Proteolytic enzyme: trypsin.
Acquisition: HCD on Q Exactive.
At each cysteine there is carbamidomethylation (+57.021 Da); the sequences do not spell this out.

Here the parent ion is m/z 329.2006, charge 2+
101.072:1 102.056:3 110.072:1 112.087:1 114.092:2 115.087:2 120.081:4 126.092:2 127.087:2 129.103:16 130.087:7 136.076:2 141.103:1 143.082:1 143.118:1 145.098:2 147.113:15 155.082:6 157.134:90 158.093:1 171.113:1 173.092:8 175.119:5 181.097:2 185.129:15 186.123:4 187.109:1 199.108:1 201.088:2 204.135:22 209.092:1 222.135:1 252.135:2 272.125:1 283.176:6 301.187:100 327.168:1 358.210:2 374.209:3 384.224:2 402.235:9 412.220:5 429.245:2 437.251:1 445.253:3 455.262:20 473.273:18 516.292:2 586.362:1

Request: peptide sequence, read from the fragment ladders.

The precursor at m/z 329.2006 with charge 2+ has a neutral mass of 656.387 Da.

Reading the y ions from the C-terminus, with water plus a proton (19.018) as the start:
y1 147.113: +128.095 = K
y2 204.135: +57.022 = G
y3 301.187: +97.052 = P
y4 402.235: +101.048 = T
y5 473.273: +71.038 = A
y6 586.362: +113.089 = L/I
MH+ minus the last y ion: 71.03 = A

Calculated mass 656.386 Da; matched peptide AIATPGK. These steps cannot tell L from I.

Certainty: very strong
Assigned peaks:
127.087 internal-PG-CO
129.103 y1-H2O
130.087 y1-NH3
145.098 internal-AT-CO
147.113 y1
155.082 internal-PG
157.134 a2
171.113 internal-TP-CO
173.092 internal-AT
181.097 internal-TP-H2O
185.129 b2
186.123 y2-H2O
187.109 y2-NH3
199.108 internal-TP
204.135 y2
283.176 y3-H2O
301.187 y3
327.168 internal-ATPG
384.224 y4-H2O
402.235 y4
455.262 y5-H2O
473.273 y5
586.362 y6